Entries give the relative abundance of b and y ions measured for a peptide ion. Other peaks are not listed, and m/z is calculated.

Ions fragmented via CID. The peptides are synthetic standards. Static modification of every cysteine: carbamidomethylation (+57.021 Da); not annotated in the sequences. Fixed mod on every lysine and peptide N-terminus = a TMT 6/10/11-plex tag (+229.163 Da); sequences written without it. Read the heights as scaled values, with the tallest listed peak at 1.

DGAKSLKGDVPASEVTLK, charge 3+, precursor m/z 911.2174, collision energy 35
345.197(0.293) <b1+>
376.276(0.195) <y1+>
402.219(0.012) <b2+>
459.276(0.012) <b5++>
473.256(0.134) <b3+>
489.360(0.073) <y2+>
515.818(0.012) <b6++>
537.324(0.012) <y8++>
586.858(0.024) <y9++>
590.407(0.110) <y3+>
644.372(0.073) <y10++>
672.882(0.024) <y11++>
689.476(0.085) <y4+>
694.447(0.085) <b7++>
722.958(0.049) <b8++>
780.472(1.000) <b9++>
818.518(0.073) <y5+>
830.514(0.366) <b4+>
851.511(0.098) <y12++>
878.532(0.622) <b11++>
917.546(0.012) <b5+>
951.569(0.049) <y14++>
957.567(0.037) <b13++>
976.588(0.049) <y7+>
1022.088(0.110) <b14++>
1030.630(0.049) <b6+>
1071.622(0.098) <b15++>
1073.640(0.390) <y8+>
1122.146(0.049) <b16++>
1130.198(0.037) <y15++>
1165.717(0.024) <y16++>
1172.709(0.463) <y9+>
1178.688(0.098) <b17++>
1194.227(0.964) <y17++>
1287.736(0.488) <y10+>
1344.757(0.049) <y11+>
1387.888(0.012) <b7+>
1444.909(0.012) <b8+>
1559.936(0.024) <b9+>
1659.004(0.012) <b10+>

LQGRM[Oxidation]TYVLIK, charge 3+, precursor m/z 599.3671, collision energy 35
301.726(0.091) <y3++>
343.254(0.509) <b1+>
376.276(0.927) <y1+>
416.239(0.091) <b5++>
432.791(0.018) <y5++>
466.763(0.073) <b6++>
471.313(0.055) <b2+>
483.315(0.036) <y6++>
489.360(1.000) <y2+>
528.334(0.055) <b3+>
548.295(0.436) <b7++>
556.833(0.218) <y7++>
602.444(0.200) <y3+>
634.884(0.036) <y8++>
654.371(0.527) <b9++>
663.394(0.109) <y9++>
684.435(0.036) <b4+>
701.512(0.273) <y4+>
710.913(0.273) <b10++>
727.424(0.364) <y10++>
864.576(0.127) <y5+>
965.623(0.091) <y6+>
1095.582(0.036) <b7+>
1112.659(0.036) <y7+>
1194.650(0.036) <b8+>
1420.818(0.018) <b10+>

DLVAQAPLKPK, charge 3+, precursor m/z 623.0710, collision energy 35
345.197(0.190) <b1+>
376.276(0.089) <y1+>
458.281(0.215) <b2+>
472.339(0.063) <y4++>
473.328(1.000) <y2+>
556.384(0.253) <y6++>
557.350(0.481) <b3+>
628.387(0.139) <b4+>
655.932(0.266) <y8++>
705.466(0.152) <y9++>
756.445(0.329) <b5+>
827.482(0.456) <b6+>
830.586(0.063) <y3+>
943.670(0.038) <y4+>
1037.619(0.051) <b8+>
1040.723(0.203) <y5+>
1111.760(0.038) <y6+>
1239.819(0.025) <y7+>
1394.877(0.013) <b9+>